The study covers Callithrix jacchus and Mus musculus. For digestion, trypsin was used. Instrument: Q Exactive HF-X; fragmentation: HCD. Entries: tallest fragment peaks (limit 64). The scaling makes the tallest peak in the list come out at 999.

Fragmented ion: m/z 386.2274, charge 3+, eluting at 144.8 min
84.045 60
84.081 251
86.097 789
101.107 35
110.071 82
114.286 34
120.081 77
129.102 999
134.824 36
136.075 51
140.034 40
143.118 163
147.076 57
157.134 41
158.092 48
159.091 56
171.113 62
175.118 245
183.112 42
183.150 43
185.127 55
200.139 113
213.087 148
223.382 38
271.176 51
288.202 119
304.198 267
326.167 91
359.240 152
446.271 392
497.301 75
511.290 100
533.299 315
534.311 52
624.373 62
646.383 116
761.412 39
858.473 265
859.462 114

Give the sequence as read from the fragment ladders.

The precursor has m/z 386.2274 and charge 3+, which gives a neutral mass of 1155.660 Da.

y ions read from the C-terminal end; the starting point is water plus a proton (19.018):
y1 175.118: +156.100 = R
y2 288.202: +113.084 = L/I
y3 359.240: +71.038 = A
y4 446.271: +87.031 = S
y5 533.299: +87.028 = S
y6 646.383: +113.084 = L/I
y7 761.412: +115.029 = D
y8 858.473: +97.061 = P
Delta mass, final y ion to intact peptide (MH+): 298.19 = residues not identified by this step

b ladder, starting at 1.007 for a proton, read from the N-terminus:
b2 171.113: +170.106 = a gap (could be A + V, or G + L/I, in either order)
b? 511.290: +340.177 = residues not identified by this step
b? 624.373: +113.083 = L/I

b 171.113 plus y 858.473 differs from the neutral mass plus two protons by 128.09 = K

Reading, N- to C-terminus: [170.106 Da]KPDLSSALR (unresolved stretches are given as masses). Mass does not tell L from I, so L stands for either.

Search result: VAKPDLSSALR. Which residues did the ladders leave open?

The gap of 170.106 is VA, calculated 170.106.
The whole peptide comes to 1155.661 Da, against 1155.660 measured.

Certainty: 0.99
Fragment ions:
| m/z | ion |
|---|---|
| 84.081 | immonium K-NH3 |
| 86.097 | immonium L/I |
| 101.107 | immonium K |
| 143.118 | a2 |
| 157.134 | AL-CO internal |
| 158.092 | y1-NH3 |
| 171.113 | b2 |
| 175.118 | y1 |
| 185.127 | AL internal |
| 200.139 | AK internal |
| 213.087 | PD internal |
| 271.176 | y2-NH3 |
| 288.202 | y2 |
| 359.240 | y3 |
| 446.271 | y4 |
| 511.290 | b5 |
| 533.299 | y5 |
| 624.373 | b6 |
| 646.383 | y6 |
| 761.412 | y7 |
| 858.473 | y8 |